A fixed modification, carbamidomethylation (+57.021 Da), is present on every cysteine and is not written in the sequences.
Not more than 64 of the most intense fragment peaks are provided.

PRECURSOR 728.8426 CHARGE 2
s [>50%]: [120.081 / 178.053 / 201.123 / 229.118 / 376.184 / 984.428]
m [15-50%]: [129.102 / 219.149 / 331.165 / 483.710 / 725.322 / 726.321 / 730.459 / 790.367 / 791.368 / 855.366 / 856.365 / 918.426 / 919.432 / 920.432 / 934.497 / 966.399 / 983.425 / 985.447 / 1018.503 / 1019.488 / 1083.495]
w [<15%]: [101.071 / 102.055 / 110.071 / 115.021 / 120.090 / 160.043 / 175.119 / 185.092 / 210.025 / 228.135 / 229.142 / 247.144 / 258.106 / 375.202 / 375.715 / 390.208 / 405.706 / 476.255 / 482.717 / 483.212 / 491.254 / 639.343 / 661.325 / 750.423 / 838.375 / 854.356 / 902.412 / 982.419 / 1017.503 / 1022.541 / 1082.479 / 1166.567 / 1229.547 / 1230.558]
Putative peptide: DIFVQESM[+15.9949]TTNR
Assignment confidence: very strong, 99%
Other contenders: none close
Monoisotopic mass: 1455.6664 Da | Mass error: +2.9 ppm | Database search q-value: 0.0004 | Protein match: Glycine amidinotransferase (RAM_32010, A0A9R0P264) | Species: Amycolatopsis mediterranei | Observed mass: 1455.671 Da | Residues the ladder does not order: D1-I2, S7-M8, T10-N11
Matched peaks: 101.071 immonium Q, 102.055 immonium E, 120.081 immonium F, 175.119 y1, 201.123 a2, 229.118 b2, 375.202 int. FVQ, 376.184 b3, 390.208 y3, 491.254 y4, 661.325 y6-CH4SO, 725.322 y6, 790.367 y7-CH4SO, 854.356 y7, 918.426 y8-CH4SO, 982.419 y8

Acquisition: The sample material stems from Amycolatopsis mediterranei S699. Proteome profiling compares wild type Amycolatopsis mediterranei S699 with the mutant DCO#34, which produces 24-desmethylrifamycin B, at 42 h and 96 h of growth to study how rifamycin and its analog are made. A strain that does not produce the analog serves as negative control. The sample: material: cells. Digested with trypsin. MS/MS acquired on Q Exactive.